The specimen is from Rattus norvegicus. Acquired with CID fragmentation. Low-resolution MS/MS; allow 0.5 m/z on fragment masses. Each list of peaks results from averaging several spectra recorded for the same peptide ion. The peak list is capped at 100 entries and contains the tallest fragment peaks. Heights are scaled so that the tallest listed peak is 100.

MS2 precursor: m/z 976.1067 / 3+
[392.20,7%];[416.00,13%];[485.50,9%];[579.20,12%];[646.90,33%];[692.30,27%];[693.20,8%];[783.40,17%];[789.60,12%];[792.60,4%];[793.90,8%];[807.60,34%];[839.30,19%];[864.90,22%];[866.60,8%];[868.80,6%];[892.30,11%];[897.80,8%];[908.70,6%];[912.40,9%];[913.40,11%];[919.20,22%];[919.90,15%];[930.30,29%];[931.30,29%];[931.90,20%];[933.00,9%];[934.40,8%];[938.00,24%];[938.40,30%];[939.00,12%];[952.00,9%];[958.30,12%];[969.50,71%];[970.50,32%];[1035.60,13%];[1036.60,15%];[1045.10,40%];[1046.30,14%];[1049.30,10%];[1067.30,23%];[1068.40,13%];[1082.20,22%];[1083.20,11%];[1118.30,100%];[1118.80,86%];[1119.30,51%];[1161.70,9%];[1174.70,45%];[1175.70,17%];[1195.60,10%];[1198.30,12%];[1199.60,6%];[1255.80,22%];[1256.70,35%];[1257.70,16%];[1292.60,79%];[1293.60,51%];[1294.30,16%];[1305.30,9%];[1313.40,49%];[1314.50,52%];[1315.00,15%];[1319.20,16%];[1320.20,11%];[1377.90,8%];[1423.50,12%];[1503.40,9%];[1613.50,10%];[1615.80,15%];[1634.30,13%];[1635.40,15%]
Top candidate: DGKDYIFEVMDCSMPLIGEHQVEDR - 0.99
Chemical formula: C125H192N32O43S3 | Calculated monoisotopic mass: 2925.2983 Da | Cleavages seen: 17 of 24 | Protein match: Synapsin-2 (Syn2, Q63537) | Residues: 380-404 | Order not shown by the fragments: K3-D4, E8-V9, C12-S13, H20-E23, D24-R25
Fragment annotation:
m/z 392.20: y6(2+)
m/z 416.00: b4
m/z 579.20: b5
m/z 646.90: y11(2+)
m/z 692.30: b6
m/z 693.20: b6 13C
m/z 783.40: y6 or y20(3+)
m/z 807.60: y14(2+)
m/z 839.30: b7
m/z 864.90: y15(2+)
m/z 866.60: b15(2+)
m/z 912.40: y7
m/z 930.30: y16(2+)
m/z 938.00: y24(3+)
m/z 969.50: y8
m/z 970.50: y8 13C
m/z 1035.60: y18-H2O(2+)
m/z 1049.30: b9-H2O
m/z 1067.30: b9
m/z 1068.40: b9 13C
m/z 1082.20: y9
m/z 1083.20: y9 13C
m/z 1118.30: y19(2+)
m/z 1174.70: y20(2+)
m/z 1195.60: y10
m/z 1198.30: b10
m/z 1255.80: y21(2+)
m/z 1292.60: y11
m/z 1293.60: y11 13C
m/z 1313.40: b11 or y22(2+)
m/z 1319.20: b23(2+)
m/z 1377.90: y23(2+)
m/z 1423.50: y12
m/z 1503.40: b13
m/z 1613.50: y14